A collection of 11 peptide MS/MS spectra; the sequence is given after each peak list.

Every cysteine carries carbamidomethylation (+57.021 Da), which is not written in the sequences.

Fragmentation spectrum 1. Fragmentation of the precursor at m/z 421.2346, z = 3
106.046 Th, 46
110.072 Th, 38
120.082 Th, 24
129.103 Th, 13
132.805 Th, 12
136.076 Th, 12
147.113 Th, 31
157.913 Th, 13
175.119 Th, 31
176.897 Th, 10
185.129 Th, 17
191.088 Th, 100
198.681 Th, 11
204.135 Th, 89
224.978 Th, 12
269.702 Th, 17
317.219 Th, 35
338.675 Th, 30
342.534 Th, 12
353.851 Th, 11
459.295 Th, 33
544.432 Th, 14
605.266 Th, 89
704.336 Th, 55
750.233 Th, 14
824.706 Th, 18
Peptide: AFRDDVVAAIGK (confident)
Mods: none; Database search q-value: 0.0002; Order taken from the database: A1-D5
Marked peaks:
mz,ion
204.135,y2
605.266,b5
704.336,b6
317.219,y3
459.295,y5
147.113,y1
120.082,immonium F
185.129,internal AI
129.103,y1-H2O

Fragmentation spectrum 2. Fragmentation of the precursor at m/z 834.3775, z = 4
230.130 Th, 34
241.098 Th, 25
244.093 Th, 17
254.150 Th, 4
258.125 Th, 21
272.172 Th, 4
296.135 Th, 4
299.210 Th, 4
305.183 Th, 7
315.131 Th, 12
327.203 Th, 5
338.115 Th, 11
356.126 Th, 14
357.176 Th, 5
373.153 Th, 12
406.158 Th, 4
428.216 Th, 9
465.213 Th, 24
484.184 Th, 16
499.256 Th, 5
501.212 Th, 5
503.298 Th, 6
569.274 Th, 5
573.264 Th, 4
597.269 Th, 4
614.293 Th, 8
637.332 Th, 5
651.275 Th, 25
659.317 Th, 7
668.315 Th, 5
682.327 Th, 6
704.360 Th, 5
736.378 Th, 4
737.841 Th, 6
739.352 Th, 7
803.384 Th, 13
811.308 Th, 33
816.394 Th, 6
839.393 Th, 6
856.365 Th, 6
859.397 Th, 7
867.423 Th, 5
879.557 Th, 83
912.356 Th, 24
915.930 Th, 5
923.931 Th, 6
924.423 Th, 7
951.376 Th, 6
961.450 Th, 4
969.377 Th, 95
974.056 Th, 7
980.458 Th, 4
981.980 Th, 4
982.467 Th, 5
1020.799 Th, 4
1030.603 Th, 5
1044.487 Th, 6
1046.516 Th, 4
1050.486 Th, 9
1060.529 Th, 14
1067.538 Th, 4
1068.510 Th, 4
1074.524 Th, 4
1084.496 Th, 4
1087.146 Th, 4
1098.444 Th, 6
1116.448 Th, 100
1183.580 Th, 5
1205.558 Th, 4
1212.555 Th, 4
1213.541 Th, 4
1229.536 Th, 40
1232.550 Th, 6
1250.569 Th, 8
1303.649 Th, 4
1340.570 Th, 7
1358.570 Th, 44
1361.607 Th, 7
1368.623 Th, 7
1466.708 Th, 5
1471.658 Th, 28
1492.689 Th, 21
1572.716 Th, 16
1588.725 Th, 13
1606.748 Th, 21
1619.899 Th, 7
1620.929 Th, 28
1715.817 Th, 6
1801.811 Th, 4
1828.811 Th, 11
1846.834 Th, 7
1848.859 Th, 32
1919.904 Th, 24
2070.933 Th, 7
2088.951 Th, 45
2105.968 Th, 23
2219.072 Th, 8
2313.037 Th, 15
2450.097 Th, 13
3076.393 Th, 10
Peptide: WADQIAAEHGFQDVGHTIEIFGTCGECSAK (confident)
Mods: only the fixed ones; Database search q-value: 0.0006; Order taken from the database: W1-A2, A6-E8, G10-H16, G25-E26, S28-K30
Marked peaks:
mz,ion
1116.448,y10
969.377,y9
2088.951,b19-NH3
1358.570,y12
1229.536,y11
230.130,a2
811.308,y7
1471.658,y13
651.275,y6
912.356,y8
465.213,y4
2105.968,b19
258.125,b2
244.093,internal DQ
484.184,b4-NH3
1572.716,y14
2313.037,y21
2450.097,y22
315.131,internal ADQ
373.153,b3
428.216,internal ADQI
614.293,b5
2219.072,b20
1846.834,b17-NH3
924.423,y17-H2O^2
305.183,y3
1340.570,y12-H2O
739.352,b7-NH3
1044.487,b19-H2O^2
951.376,y9-H2O
1098.444,y10-H2O
501.212,b4
668.315,b6-NH3
357.176,internal DQI
1183.580,b21^2
597.269,b5-NH3
980.458,b18-NH3^2
406.158,y7^2
296.135,internal GHT

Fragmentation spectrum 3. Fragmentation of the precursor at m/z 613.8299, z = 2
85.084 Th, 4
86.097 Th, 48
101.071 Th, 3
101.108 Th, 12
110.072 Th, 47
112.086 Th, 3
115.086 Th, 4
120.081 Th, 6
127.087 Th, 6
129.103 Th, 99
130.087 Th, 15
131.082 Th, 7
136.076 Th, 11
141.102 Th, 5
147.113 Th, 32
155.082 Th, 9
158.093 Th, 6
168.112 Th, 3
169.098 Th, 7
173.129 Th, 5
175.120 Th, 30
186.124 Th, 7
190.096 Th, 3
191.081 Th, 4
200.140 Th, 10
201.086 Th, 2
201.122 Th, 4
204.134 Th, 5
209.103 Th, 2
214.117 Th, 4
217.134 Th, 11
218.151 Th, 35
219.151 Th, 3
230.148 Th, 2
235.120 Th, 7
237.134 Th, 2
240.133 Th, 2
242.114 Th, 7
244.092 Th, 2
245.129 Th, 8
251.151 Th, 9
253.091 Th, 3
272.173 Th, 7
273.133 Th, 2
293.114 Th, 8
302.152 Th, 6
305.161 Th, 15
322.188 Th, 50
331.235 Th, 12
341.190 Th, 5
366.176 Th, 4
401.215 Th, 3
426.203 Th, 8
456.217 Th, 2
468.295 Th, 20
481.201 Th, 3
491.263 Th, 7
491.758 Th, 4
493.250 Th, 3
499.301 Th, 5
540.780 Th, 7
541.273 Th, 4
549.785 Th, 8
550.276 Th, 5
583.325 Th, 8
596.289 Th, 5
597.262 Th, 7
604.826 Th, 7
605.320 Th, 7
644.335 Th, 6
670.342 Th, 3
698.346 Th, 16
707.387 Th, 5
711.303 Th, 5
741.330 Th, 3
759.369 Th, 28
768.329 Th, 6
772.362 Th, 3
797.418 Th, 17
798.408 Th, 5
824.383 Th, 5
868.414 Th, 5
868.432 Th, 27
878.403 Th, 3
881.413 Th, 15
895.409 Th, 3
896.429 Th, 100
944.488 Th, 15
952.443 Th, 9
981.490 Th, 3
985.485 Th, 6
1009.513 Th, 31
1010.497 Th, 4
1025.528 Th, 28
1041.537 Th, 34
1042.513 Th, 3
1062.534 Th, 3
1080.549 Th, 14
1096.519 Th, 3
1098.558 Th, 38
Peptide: KGPFVDDHLAK (confident)
Mods: none; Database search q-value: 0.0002; Order taken from the database: none
Marked peaks:
mz,ion
896.429,b8
129.103,y1-H2O
322.188,internal HLA
86.097,immonium L/I
110.072,immonium H
1098.558,y10
218.151,y2
1041.537,y9
147.113,y1
1009.513,b9
759.369,b7
868.432,a8
468.295,y4
797.418,y7
698.346,y6
130.087,y1-NH3
944.488,y8
1080.549,b10
331.235,y3
101.108,a1
217.134,internal PF-CO
200.140,y2-H2O
251.151,internal HL
155.082,internal GP
549.785,y10^2
245.129,internal PF
583.325,y5
605.320,prec-NH3^2
186.124,b2
169.098,b2-NH3
604.826,prec-H2O^2
540.780,b10^2
127.087,internal GP-CO
302.152,internal GPF
120.081,immonium F
366.176,internal DHL
541.273,y10-NH3^2
201.122,y2-NH3
1062.534,b10-H2O
168.112,b2-H2O

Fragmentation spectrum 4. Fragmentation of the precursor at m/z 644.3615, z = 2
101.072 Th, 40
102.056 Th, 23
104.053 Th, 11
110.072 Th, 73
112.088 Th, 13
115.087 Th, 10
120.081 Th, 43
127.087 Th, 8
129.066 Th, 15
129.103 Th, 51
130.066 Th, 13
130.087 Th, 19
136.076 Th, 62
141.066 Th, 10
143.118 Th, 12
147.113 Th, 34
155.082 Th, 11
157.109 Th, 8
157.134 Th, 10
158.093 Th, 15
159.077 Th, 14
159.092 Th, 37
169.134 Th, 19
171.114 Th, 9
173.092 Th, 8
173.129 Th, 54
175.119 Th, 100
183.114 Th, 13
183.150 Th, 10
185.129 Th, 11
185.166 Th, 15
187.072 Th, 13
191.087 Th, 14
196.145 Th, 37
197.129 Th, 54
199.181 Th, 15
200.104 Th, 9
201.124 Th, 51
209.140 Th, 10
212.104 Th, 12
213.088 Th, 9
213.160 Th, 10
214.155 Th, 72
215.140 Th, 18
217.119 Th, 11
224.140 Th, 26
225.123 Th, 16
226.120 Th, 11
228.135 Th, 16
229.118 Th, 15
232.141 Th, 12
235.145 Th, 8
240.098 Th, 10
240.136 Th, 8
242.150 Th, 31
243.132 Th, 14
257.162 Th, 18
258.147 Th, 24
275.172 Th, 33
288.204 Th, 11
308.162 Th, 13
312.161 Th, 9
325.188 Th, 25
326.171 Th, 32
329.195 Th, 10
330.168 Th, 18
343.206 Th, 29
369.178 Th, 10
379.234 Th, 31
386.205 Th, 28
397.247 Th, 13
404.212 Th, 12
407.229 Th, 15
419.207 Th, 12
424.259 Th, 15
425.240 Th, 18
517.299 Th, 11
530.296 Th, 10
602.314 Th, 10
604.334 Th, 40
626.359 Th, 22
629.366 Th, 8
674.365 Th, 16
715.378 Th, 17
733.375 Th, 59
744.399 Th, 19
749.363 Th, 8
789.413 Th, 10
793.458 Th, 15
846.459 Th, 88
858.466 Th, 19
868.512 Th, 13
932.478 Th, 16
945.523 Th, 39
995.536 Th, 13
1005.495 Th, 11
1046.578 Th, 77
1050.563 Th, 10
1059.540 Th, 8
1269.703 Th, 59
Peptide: QLTVIESLEQK (confident)
Mods: none; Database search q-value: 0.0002; Order taken from the database: Q1-L2
Marked peaks:
mz,ion
846.459,y7
1046.578,y9
214.155,a2
733.375,y6
129.103,y1-H2O
101.072,a1
604.334,y5
945.523,y8
147.113,y1
275.172,y2
326.171,b3-NH3
242.150,b2
386.205,y3-H2O
224.140,b2-H2O
325.188,b3-H2O
258.147,y2-NH3
102.056,immonium E
130.087,y1-NH3
425.240,b4-NH3
257.162,y2-H2O
330.168,internal IES
225.123,b2-NH3
424.259,b4-H2O
995.536,b9-H2O
404.212,y3
517.299,y4

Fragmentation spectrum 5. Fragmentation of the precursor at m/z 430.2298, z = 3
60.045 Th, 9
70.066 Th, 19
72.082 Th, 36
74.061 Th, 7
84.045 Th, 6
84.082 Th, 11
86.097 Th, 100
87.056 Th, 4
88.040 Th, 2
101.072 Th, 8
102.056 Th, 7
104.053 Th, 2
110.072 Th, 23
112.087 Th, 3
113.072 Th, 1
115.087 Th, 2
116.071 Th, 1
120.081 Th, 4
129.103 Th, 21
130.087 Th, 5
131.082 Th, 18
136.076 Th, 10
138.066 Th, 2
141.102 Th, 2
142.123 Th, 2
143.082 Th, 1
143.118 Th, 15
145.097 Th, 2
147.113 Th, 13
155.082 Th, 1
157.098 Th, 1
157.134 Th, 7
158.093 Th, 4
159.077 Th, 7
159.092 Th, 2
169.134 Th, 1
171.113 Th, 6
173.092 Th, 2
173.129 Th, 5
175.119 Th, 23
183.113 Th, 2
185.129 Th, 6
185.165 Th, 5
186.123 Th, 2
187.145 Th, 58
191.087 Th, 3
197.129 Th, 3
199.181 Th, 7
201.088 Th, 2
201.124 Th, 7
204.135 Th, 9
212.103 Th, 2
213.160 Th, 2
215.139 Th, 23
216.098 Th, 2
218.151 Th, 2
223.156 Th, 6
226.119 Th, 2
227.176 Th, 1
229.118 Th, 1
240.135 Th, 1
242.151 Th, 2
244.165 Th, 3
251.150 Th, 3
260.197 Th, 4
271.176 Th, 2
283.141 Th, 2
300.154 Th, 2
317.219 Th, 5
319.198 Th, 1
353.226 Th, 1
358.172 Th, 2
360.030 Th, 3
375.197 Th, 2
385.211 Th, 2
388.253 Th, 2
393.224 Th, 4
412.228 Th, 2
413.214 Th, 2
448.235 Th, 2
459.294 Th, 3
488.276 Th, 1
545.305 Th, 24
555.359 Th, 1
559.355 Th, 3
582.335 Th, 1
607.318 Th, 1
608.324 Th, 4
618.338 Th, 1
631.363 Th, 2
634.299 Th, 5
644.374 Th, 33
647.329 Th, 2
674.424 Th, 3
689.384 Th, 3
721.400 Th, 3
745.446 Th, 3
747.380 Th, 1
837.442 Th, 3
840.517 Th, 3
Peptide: SAGDKEIEAALGK (confident)
Mods: none; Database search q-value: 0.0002; Order taken from the database: S1-A2, D4-E8
Marked peaks:
mz,ion
86.097,immonium L/I
129.103,y1-H2O
131.082,a2
147.113,y1
84.082,immonium K-NH3
60.045,a1
204.135,y2
74.061,y1^2
159.077,b2
102.056,immonium E
84.045,immonium E-H2O
130.087,y1-NH3
317.219,y3
459.294,y5
388.253,y4
88.040,immonium D
186.123,y2-H2O
216.098,b3
242.151,internal ALG
385.211,internal IEAA

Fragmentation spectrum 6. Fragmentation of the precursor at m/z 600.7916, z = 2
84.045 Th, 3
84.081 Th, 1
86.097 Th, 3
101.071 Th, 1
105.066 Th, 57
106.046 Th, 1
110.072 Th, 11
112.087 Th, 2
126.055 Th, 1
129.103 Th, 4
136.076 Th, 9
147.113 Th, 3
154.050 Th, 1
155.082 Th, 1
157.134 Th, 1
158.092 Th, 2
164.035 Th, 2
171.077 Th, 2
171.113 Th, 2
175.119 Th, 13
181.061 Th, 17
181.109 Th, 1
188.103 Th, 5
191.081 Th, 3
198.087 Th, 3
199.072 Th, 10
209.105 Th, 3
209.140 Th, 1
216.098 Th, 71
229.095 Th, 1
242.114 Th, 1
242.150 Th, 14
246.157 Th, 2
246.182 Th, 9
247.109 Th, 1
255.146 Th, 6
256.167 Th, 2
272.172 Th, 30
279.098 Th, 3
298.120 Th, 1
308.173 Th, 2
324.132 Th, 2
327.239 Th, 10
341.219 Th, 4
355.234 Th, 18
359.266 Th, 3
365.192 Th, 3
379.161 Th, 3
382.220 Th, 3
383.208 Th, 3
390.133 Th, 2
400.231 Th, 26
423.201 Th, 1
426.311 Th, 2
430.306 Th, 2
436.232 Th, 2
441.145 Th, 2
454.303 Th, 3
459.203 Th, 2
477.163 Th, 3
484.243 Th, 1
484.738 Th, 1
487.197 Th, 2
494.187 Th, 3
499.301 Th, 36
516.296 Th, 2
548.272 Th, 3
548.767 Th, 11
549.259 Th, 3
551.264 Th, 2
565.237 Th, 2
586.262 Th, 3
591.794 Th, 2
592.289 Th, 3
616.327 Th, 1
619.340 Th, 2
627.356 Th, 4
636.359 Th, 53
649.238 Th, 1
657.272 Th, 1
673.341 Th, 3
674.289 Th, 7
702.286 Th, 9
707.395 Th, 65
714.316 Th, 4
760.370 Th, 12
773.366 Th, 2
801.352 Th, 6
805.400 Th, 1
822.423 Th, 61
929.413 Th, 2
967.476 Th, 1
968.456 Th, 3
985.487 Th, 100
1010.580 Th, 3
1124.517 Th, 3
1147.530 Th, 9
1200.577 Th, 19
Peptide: SQYDAHVQPR (confident)
Mods: none; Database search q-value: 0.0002; Order taken from the database: S1-Q2
Marked peaks:
mz,ion
985.487,y8
216.098,b2
707.395,y6
822.423,y7
636.359,y5
499.301,y4
272.172,y2
400.231,y3
1200.577,prec
175.119,y1
110.072,immonium H
548.767,y9-NH3^2
199.072,b2-NH3
702.286,b6
136.076,immonium Y
674.289,a6
255.146,y2-NH3
801.352,b7
188.103,a2
494.187,b4
279.098,internal YD
379.161,b3
548.272,y9-H2O^2
365.192,internal HVQ
382.220,y3-H2O
968.456,y8-NH3
477.163,b4-NH3
209.105,internal AH
84.045,immonium Q-NH3
383.208,y3-NH3
198.087,b2-H2O
929.413,b8
487.197,internal YDAH
324.132,internal DAH
112.087,immonium R-NH3
436.232,internal AHVQ
158.092,y1-NH3
308.173,internal AHV
181.109,internal AH-CO
101.071,immonium Q
423.201,internal DAHV
484.243,y8-H2O^2
484.738,y8-NH3^2
967.476,y8-H2O
805.400,y7-NH3

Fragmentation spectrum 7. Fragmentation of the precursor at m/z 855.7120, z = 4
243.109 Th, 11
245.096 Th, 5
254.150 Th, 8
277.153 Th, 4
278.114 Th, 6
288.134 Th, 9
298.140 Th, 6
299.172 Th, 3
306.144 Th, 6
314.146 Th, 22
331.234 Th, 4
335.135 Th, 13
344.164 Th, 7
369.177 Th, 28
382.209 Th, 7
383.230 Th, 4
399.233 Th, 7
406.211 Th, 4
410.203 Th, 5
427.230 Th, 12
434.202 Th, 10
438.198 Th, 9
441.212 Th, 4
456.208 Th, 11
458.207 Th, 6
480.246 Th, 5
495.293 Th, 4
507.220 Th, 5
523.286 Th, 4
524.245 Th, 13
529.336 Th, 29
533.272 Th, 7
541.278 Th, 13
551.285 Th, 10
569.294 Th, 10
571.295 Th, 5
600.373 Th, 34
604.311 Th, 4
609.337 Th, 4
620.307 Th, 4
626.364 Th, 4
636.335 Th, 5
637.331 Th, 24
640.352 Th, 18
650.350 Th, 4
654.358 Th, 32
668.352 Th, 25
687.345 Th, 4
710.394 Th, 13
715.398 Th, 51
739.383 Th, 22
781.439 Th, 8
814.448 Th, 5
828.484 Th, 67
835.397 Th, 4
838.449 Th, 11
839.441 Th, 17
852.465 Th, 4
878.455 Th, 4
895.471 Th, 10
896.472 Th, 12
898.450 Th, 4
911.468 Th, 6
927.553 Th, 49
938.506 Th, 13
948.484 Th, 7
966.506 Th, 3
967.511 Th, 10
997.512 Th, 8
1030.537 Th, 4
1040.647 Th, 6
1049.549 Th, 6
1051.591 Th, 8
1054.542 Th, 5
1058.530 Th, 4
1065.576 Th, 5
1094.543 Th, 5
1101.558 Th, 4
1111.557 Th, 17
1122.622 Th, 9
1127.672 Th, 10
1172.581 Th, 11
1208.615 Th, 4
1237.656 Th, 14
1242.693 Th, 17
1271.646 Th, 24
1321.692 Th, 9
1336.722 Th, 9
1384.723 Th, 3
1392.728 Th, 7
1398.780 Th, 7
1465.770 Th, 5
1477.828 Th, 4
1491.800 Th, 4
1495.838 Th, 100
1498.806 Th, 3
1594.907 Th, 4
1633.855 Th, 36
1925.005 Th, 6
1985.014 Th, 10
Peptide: GGQAINLPM[+15.9949]VGGPIAVGYNVPGVDSLVLDAPTLAK (confident)
Mods: oxidation on M9; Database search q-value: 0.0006; Order taken from the database: G1-Q3, P8-M9, G17-N19, G22-V23, P31-T32, L33-K35
Marked peaks:
mz,ion
1495.838,y15
828.484,y8
715.398,y7
927.553,y9
600.373,y6
654.358,b7
529.336,y5
369.177,internal PGVD
637.331,b7-NH3
314.146,b4
1242.693,y12
1111.557,b12
541.278,b6
335.135,internal GYN
524.245,b6-NH3
427.230,b5
243.109,b3
456.208,internal PGVDS
434.202,internal VGYN
1127.672,y11
569.294,internal PGVDSL
1321.692,b14
997.512,b10
254.150,internal VPG
1392.728,b15
1398.780,y14
344.164,internal PM[+15.9949]V
399.233,a5
278.114,internal YN
1040.647,y10
1925.005,b20
458.207,internal PM[+15.9949]VGG
1094.543,b12-NH3
410.203,b5-NH3
1054.542,b11
245.096,internal PM[+15.9949]
1594.907,y16
1491.800,b16
898.450,b9
1477.828,y15-H2O
331.234,y3
383.230,internal APTL
1208.615,b13
626.364,a7
299.172,internal AIN

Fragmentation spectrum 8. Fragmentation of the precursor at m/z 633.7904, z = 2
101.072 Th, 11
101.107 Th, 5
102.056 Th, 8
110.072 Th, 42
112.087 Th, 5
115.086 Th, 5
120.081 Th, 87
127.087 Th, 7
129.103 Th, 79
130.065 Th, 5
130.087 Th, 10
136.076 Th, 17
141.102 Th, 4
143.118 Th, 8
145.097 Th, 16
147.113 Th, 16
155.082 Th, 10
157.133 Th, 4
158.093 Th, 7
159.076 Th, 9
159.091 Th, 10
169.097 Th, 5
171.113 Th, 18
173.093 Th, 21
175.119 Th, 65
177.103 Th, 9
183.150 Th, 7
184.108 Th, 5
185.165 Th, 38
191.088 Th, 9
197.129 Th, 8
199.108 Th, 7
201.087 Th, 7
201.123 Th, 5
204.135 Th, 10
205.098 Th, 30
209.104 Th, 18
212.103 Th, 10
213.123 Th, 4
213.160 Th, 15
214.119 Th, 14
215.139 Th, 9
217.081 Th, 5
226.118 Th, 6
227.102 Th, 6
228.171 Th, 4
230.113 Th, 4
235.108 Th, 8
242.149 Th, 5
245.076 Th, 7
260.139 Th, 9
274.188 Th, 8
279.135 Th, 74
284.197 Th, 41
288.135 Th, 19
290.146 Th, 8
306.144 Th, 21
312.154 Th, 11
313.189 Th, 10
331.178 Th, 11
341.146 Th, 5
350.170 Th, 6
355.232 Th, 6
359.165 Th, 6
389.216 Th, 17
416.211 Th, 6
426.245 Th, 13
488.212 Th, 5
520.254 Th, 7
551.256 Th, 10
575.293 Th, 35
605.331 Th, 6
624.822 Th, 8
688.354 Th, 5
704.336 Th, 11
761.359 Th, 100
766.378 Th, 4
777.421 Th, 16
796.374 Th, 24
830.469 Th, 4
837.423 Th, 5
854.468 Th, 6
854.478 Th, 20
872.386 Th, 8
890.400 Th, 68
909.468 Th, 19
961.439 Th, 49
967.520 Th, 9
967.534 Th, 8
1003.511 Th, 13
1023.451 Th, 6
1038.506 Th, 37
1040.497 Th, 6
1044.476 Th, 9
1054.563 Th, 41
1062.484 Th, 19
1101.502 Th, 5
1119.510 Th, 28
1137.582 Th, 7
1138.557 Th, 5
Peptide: FGTAEGEWVDR (confident)
Mods: none; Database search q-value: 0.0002; Order taken from the database: none
Marked peaks:
mz,ion
761.359,y6
120.081,immonium F
890.400,y7
175.119,y1
961.439,y8
575.293,y4
205.098,b2
1119.510,y10
306.144,b3
288.135,b3-H2O
1062.484,y9
389.216,y3
704.336,y5
212.103,internal GTA-H2O
159.091,immonium W
551.256,y10-H2O^2
177.103,a2
1044.476,y9-H2O
872.386,y7-H2O
290.146,y2
102.056,immonium E
158.093,y1-NH3
1101.502,y10-H2O
488.212,b5-H2O
112.087,immonium R-NH3
230.113,internal GTA

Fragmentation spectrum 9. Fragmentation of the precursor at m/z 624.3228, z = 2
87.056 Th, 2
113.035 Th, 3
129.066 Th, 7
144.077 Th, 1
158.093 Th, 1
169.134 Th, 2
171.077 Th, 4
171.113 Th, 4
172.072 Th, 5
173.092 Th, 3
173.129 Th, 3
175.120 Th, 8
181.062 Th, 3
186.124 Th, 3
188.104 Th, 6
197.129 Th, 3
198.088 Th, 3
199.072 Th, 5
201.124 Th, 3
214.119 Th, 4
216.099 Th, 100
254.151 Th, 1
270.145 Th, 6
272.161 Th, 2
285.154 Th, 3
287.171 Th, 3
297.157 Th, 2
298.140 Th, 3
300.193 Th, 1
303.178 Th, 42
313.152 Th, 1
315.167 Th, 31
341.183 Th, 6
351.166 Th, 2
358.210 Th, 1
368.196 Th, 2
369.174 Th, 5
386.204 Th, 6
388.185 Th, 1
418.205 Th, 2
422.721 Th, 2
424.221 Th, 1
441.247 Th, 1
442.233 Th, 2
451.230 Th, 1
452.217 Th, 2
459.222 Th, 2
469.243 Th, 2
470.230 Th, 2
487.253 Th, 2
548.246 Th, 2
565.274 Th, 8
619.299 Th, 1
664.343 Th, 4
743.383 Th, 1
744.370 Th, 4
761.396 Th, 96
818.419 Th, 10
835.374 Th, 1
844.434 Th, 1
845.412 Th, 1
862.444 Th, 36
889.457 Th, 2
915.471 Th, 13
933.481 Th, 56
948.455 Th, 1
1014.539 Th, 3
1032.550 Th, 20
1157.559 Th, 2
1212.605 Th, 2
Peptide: TNVATPVFDGAR (confident)
Mods: none; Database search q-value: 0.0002; Order taken from the database: T1-N2, G10-A11
Marked peaks:
mz,ion
216.099,b2
761.396,y7
933.481,y9
303.178,y3
862.444,y8
315.167,b3
1032.550,y10
915.471,y9-H2O
565.274,y5
175.120,y1
129.066,internal GA
386.204,b4
270.145,internal ATP
188.104,a2
199.072,b2-NH3
369.174,b4-NH3
664.343,y6
214.119,internal NV
171.113,internal VA
744.370,y7-NH3
186.124,internal NV-CO
173.092,internal AT
1014.539,y10-H2O
198.088,b2-H2O
298.140,b3-NH3
285.154,internal NVA
287.171,a3
197.129,internal PV
487.253,b5
87.056,immonium N
459.222,internal PVFD
469.243,b5-H2O
418.205,y4
297.157,b3-H2O
548.246,y5-NH3
272.161,internal VAT
470.230,b5-NH3
368.196,b4-H2O
169.134,internal PV-CO
422.721,y8-H2O^2
158.093,y1-NH3
844.434,y8-H2O
845.412,y8-NH3
254.151,internal VAT-H2O
358.210,a4
743.383,y7-H2O

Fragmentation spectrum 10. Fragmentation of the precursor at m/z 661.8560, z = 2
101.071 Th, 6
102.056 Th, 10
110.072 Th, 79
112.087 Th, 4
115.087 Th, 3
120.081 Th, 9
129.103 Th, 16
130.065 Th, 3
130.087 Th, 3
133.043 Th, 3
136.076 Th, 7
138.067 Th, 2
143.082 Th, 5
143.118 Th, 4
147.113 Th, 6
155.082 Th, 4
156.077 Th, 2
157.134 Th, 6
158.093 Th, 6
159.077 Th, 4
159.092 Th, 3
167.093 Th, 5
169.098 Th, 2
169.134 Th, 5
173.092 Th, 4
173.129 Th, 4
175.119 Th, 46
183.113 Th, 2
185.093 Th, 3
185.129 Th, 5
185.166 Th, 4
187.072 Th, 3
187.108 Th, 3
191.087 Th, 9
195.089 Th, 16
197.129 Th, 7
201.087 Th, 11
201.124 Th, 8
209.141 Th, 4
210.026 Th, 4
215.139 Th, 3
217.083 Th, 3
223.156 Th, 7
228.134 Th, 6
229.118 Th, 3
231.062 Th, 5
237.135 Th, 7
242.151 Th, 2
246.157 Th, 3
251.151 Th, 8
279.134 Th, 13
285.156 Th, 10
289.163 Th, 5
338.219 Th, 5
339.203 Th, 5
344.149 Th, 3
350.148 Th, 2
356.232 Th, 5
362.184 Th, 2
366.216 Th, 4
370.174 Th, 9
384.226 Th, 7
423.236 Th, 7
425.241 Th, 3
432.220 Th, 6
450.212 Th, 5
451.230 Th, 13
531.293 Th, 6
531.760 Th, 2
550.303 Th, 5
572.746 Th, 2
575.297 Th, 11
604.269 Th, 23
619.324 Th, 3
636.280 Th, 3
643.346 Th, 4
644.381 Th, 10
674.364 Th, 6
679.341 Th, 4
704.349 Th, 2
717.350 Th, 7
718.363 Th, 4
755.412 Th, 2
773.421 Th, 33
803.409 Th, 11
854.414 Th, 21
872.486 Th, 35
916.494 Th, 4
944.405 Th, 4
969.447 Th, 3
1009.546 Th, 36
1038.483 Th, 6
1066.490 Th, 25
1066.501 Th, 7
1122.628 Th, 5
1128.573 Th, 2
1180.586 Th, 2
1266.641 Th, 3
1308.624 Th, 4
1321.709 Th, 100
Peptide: AELHVELVAADR (confident)
Mods: none; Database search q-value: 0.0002; Order taken from the database: A1-E2, A9-D11
Marked peaks:
mz,ion
110.072,immonium H
175.119,y1
1009.546,y9
872.486,y8
773.421,y7
451.230,b4
201.087,b2
644.381,y6
102.056,immonium E
423.236,a4
531.293,y5
432.220,y4
158.093,y1-NH3
550.303,b5
1122.628,y10
173.092,a2
679.341,b6
112.087,immonium R-NH3
242.151,internal VAA
755.412,y7-H2O

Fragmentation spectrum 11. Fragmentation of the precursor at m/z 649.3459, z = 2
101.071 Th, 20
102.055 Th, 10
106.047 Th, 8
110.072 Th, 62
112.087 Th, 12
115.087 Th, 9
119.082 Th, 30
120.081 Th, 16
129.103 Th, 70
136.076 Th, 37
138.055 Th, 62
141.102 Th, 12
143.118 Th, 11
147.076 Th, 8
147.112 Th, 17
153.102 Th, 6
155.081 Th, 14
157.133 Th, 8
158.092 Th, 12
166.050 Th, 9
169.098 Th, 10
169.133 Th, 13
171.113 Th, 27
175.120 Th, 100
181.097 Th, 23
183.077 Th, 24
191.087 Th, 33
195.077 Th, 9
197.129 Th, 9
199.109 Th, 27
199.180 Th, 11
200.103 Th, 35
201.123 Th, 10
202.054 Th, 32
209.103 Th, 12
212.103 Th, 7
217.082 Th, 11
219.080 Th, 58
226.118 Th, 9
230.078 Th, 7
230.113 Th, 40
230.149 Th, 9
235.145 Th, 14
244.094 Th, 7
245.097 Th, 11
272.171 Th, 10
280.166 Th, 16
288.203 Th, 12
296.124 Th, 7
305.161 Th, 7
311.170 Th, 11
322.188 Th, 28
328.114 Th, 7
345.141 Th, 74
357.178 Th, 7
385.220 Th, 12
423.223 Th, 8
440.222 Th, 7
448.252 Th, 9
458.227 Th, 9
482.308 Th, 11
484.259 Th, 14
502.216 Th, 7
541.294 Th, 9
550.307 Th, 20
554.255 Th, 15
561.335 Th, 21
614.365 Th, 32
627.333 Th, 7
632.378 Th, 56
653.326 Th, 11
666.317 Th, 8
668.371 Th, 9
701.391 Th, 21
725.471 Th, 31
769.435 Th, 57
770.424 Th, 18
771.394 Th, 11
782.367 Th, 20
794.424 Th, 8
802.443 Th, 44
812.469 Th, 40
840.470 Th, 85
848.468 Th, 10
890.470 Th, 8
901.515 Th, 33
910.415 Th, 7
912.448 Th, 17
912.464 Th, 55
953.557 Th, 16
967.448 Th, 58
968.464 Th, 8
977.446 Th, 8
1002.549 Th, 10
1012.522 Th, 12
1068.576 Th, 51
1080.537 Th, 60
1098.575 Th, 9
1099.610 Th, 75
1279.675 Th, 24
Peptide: TQDIAHALATTR (confident)
Mods: none; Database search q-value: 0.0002; Order taken from the database: T1-Q2, A9-T11
Marked peaks:
mz,ion
175.120,y1
840.470,y8
345.141,b3
110.072,immonium H
769.435,y7
632.378,y6
1068.576,y10
230.113,b2
614.365,y6-H2O
322.188,internal IAH
561.335,y5
101.071,immonium Q
953.557,y9
385.220,y7^2
112.087,immonium R-NH3
158.092,y1-NH3
448.252,y4
458.227,b4
666.317,b6
212.103,b2-H2O
440.222,b4-H2O
328.114,b3-NH3
357.178,internal QDI

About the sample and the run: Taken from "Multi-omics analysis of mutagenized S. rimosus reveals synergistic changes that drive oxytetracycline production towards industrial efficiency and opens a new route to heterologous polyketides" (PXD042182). Derived from Streptomyces rimosus subsp. rimosus. Cleaved with trypsin. The spectra were recorded on Q Exactive HF. Where isotope peaks gave a fragment's charge, it was converted to its singly charged m/z.